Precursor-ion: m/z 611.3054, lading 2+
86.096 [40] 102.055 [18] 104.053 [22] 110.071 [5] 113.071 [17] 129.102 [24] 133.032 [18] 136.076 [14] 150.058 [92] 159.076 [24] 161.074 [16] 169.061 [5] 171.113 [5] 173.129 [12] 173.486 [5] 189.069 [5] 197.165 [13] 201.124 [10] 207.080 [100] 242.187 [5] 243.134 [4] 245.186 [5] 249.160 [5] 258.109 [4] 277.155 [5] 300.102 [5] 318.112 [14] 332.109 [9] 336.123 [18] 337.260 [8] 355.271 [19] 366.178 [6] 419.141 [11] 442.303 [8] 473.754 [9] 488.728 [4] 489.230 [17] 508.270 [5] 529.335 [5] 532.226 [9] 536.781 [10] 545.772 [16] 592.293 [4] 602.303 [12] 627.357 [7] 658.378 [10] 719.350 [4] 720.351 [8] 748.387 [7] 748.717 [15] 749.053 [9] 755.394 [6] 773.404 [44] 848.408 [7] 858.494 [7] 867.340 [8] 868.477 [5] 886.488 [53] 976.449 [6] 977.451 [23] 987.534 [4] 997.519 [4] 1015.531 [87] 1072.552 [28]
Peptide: KLLSSEDIEGM
Probability: 0.99
Alternatives: none close
Mods: none
Chemical formula: C51H88N12O20S
Calculated monoisotopic mass: 1220.5959 Da
Matched intensity: 68%
Backbone bonds with an ion: 9 of 10
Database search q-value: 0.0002
Source protein: Methionine aminopeptidase 1 (METAP1, P53582)
Location: 129-139
Measured neutral mass: 1220.596 Da
Order taken from the database: K1-L2
Peak identities: 150.058: y1 +M, 207.080: y2 +G, 336.123: y3 +E, 867.340: y8, 242.187: b2 +KL, 355.271: b3 +L, 442.303: b4 +S, 529.335: b5 +S, 658.378: b6 +E, 773.404: b7 +D, 886.488: b8 +I, 1015.531: b9 +E, 508.270: b9(2+), 1072.552: b10 +G, 536.781: b10(2+), 189.069: y2-H2O, 318.112: y3-H2O, 337.260: b3-H2O, 755.394: b7-H2O, 868.477: b8-H2O, 997.519: b9-H2O, 858.494: a8, 987.534: a9, 602.303: precursor-H2O(2+), 173.129: int(LS-CO), 201.124: int(LS), 243.134: int(IE), 332.109: int(SED), 419.141: int(SSED), 86.096: imm. L/I, 102.055: imm. E, 104.053: imm. M

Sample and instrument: Biological source: Homo sapiens. Conditions of this sample: run type: fraction series; strain: SK-N-MC expressing HLA-A*02:01; material: cells; health: Ewing sarcoma; treatment: interferon gamma; dose: 100 IU/mL; time: 24 h; extract: HLA class I peptides (bb7.2 immunoprecipitation); fraction: 9. The peptides were analyzed without enzymatic digestion. Fragmentation was carried out by HCD, with Orbitrap Fusion as the instrument.